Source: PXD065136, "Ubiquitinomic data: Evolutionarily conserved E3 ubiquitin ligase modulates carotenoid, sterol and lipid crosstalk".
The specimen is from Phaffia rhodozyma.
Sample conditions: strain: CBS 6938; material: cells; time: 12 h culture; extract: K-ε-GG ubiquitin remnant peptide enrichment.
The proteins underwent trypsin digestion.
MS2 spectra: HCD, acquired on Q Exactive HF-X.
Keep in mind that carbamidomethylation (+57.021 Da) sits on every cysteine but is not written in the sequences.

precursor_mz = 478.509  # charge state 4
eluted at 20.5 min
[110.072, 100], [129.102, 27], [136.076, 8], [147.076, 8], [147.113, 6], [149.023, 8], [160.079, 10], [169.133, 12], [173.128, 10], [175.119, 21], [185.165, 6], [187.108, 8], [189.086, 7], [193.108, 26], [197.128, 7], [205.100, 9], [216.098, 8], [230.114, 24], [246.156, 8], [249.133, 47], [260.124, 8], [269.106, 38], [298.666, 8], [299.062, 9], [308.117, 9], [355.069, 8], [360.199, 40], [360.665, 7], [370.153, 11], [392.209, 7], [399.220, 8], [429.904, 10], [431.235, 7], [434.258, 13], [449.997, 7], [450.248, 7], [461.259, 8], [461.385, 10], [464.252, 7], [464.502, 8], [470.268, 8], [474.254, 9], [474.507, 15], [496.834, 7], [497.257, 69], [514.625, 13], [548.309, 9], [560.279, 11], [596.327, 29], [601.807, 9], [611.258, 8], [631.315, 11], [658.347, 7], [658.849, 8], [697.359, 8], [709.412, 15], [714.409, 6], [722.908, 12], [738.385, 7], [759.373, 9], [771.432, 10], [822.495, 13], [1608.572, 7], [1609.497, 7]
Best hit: HMTPSGHK[+114.0429]VLLVHNAR [99%]
Elemental formula: C82H135N29O22S; Bonds covered: 11 of 15; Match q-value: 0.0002; Source protein: 60s ribosomal protein l32 (A0A0F7SUB6); Order not shown by the fragments: H1-M2, S5-G6, H7-V9
What each peak is: 110.072 Imm-H, 175.119 y1, 246.156 y2, 249.133 y4++, 269.106 b2, 298.666 y5++, 360.199 y3, 370.153 b3, 434.258 y10+++, 474.254 precursor-NH3++++, 474.507 precursor-NH3++++ isotope, 497.257 y4, 514.625 y13+++, 548.309 y14+++, 596.327 y5, 601.807 b10++, 611.258 b6, 658.347 b11++, 658.849 b11++ isotope, 709.412 y6, 722.908 y12++, 771.432 y13++, 822.495 y7